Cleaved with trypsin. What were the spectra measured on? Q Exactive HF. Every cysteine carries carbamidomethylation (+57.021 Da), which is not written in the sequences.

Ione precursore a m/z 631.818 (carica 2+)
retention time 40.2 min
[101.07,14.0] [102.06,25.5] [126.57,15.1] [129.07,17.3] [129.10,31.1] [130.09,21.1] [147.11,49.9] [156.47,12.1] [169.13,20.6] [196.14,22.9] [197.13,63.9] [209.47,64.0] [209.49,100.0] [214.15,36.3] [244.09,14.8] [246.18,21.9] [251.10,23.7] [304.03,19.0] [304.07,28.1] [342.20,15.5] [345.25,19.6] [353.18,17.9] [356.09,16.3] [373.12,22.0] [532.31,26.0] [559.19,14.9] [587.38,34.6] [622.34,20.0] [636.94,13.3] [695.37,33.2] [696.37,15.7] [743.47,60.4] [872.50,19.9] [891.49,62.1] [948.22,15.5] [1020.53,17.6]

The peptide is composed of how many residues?
11 amino acid residues.

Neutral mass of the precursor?
In daltons, 1261.621, from (m/z − 1.00728) × 2.

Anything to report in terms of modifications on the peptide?
Yes, it is modified: oxidation on M3.

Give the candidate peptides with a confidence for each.
ENM[Oxidation]EGVLEVVK [0.99]

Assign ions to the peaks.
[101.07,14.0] [?] [102.06,25.5] [a1+] [126.57,15.1] [?] [129.07,17.3] [?] [129.10,31.1] [y1-H2O+] [130.09,21.1] [y1-NH3+] [147.11,49.9] [y1+] [156.47,12.1] [?] [169.13,20.6] [?] [196.14,22.9] [?] [197.13,63.9] [?] [209.47,64.0] [?] [209.49,100.0] [?] [214.15,36.3] [?] [244.09,14.8] [b2+] [246.18,21.9] [y2+] [251.10,23.7] [?] [304.03,19.0] [?] [304.07,28.1] [?] [342.20,15.5] [internal VLE] [345.25,19.6] [y3+] [353.18,17.9] [?] [356.09,16.3] [?] [373.12,22.0] [b3-H2O+] [532.31,26.0] [?] [559.19,14.9] [?] [587.38,34.6] [y5+] [622.34,20.0] [?] [636.94,13.3] [?] [695.37,33.2] [?] [696.37,15.7] [?] [743.47,60.4] [y7+] [872.50,19.9] [y8+] [891.49,62.1] [?] [948.22,15.5] [?] [1020.53,17.6] [?]

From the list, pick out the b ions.
b2.

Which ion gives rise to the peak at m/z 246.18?
The ion at m/z 246.18 is y2+, corresponding to the last 2 residues (VK), charge 1+.